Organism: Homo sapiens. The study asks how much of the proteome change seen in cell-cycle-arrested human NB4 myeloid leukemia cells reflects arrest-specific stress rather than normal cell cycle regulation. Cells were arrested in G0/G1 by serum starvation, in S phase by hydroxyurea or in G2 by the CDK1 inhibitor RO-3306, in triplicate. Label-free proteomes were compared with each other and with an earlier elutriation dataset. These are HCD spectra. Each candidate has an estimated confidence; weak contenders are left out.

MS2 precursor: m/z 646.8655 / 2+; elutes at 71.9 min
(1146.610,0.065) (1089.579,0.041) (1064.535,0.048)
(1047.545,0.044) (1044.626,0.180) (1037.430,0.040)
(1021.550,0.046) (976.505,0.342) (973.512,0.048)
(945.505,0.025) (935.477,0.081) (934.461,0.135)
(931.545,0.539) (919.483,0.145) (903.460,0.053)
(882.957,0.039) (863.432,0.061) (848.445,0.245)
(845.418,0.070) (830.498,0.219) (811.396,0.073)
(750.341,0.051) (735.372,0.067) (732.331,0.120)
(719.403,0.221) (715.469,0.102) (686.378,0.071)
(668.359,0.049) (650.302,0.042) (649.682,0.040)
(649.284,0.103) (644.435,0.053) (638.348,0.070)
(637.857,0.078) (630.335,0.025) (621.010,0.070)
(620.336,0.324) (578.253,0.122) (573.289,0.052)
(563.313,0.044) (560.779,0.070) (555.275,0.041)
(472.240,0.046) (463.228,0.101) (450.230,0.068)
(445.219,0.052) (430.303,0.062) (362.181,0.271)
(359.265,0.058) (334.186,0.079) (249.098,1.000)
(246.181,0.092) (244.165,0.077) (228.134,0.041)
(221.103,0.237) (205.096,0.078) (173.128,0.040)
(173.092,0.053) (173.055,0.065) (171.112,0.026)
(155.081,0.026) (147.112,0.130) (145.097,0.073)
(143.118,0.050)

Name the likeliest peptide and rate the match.
(pyro)-QHITDATLAIVK (firm)

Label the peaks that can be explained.
147.112 y1; 246.181 y2; 359.265 y3; 430.303 y4; 644.435 y6; 715.469 y7; 830.498 y8; 931.545 y9; 1044.626 y10; 249.098 b2; 362.181 b3; 463.228 b4; 578.253 b5; 750.341 b7; 863.432 b8; 934.461 b9; 1047.545 b10; 1146.610 b11; 445.219 b4-H2O; 732.331 b7-H2O; 845.418 b8-H2O; 221.103 a2; 334.186 a3; 637.857 precursor-H2O 2+; 638.348 precursor-NH3 2+; 145.097 int(AT-CO); 155.081 int(AT-H2O); 173.092 int(AT)

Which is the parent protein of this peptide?
Acylglycerol kinase, mitochondrial (AGK, Q53H12), residues 173 to 184.